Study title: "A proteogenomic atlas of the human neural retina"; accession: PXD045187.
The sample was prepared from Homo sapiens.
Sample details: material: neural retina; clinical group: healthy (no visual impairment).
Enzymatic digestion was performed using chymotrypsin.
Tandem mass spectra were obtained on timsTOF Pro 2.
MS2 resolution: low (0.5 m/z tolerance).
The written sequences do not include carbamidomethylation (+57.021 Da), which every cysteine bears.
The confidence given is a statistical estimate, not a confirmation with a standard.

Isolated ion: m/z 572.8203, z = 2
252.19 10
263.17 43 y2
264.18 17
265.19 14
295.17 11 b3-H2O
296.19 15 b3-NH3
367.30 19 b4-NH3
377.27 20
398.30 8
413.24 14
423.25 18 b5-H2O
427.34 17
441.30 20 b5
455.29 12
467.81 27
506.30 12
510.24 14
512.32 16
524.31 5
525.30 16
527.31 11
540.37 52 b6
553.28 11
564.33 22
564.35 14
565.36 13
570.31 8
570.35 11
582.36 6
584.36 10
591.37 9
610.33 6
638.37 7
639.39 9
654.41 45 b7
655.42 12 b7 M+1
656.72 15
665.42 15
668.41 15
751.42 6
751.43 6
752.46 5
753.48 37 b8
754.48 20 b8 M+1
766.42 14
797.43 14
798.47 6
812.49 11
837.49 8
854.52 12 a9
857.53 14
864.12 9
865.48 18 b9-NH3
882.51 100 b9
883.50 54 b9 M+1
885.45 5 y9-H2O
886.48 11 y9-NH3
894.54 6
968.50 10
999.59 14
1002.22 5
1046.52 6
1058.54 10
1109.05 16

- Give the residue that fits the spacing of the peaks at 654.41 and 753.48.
  Here the gap is 99.07, a match for valine (V) with its residue mass of 99.07.

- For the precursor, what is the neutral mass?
  With 1.00728 as the proton mass, (m/z − 1.00728) × 2 = 1143.626 Da.

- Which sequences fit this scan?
  IKAAGVNVEPF (99%)